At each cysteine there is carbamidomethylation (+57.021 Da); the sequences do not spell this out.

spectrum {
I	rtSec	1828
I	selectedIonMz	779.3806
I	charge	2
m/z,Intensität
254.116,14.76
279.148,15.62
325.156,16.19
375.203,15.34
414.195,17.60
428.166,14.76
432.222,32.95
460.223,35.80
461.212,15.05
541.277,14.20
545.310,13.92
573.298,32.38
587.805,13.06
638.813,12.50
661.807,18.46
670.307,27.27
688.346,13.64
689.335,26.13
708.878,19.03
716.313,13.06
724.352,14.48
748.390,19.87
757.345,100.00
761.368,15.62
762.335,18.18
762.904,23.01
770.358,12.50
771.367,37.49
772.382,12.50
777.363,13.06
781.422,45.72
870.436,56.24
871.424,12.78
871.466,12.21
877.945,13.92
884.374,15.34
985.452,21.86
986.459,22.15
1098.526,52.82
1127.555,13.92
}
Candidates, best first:
1. [-17.0265]-QKGYLDLSSSYTGR 0.90
Mods: cyclisation to pyroglutamate on the N-terminus
Chemical formula: C68H104N18O24
Calculated monoisotopic mass: 1556.7471 Da
Intensity explained: 46%
Cleavages seen: 5 of 13
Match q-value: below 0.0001
Observed mass: 1556.747 Da
Order not shown by the fragments: Q1-Y4, S9-R14
Interpreted peaks:
670.31,y6
757.35,y7
870.44,y8
985.45,y9
1098.53,y10
460.22,b4
573.30,b5
279.15,b3-H2O
871.42,b8-NH3
432.22,a4
770.36,p-H2O^2+
986.46,y9 M+1

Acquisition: Sample: Flavobacterium sp. F52. Sample details: strain: DSM2064 (UW101); material: whole cells; medium: minimal A medium with xyloglucan. Cleaved with trypsin. The spectra were recorded on Orbitrap Fusion.